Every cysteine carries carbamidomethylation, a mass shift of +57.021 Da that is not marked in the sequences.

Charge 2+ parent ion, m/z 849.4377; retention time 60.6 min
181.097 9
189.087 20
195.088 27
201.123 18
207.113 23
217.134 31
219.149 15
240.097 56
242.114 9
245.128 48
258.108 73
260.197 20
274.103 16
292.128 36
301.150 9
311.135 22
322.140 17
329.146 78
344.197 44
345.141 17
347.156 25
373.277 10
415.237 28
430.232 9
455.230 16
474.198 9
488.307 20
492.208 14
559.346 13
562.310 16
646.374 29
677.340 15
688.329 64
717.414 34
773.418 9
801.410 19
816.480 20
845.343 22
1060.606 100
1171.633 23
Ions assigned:
260.197,y2
373.277,y3
488.307,y4
559.346,y5
646.374,y6
717.414,y7
816.480,y8
1060.606,y10
189.087,b2
347.156,b4
1171.633,y11-17
258.108,b3-18
329.146,b4-18
492.208,b5-18
217.134,internal-PF-28
245.128,internal-PF
274.103,internal-SAD
292.128,internal-YQ
322.140,internal-SAY
344.197,internal-PFV
345.141,internal-ASAD
Best hit: STSAYQPFVASADILK - 0.99
Modified residues: none
Mass error: -3.7 ppm
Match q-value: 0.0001
Protein match: Intraflagellar transport protein 122 homolog (LMXM_36_1000, E9ASM0)
Residues: 1185-1200
Taxon: Leishmania mexicana
Residues whose order the peaks leave open: S1-T2, S3-A4, Y5-Q6, P7-F8, L15-K16

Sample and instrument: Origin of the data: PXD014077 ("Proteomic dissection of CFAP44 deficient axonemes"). Organism(s): Leishmania mexicana MHOM/GT/2001/U1103. Sample conditions: strain: MHOM/GT/2001/U1103 Cas9 T7; material: flagellar skeletons (axonemes) of promastigotes; genotype: parental (Cas9 T7); extract: detergent- and salt-insoluble flagellar skeleton fraction. Protease used: trypsin. Run on Q Exactive, fragmented with HCD.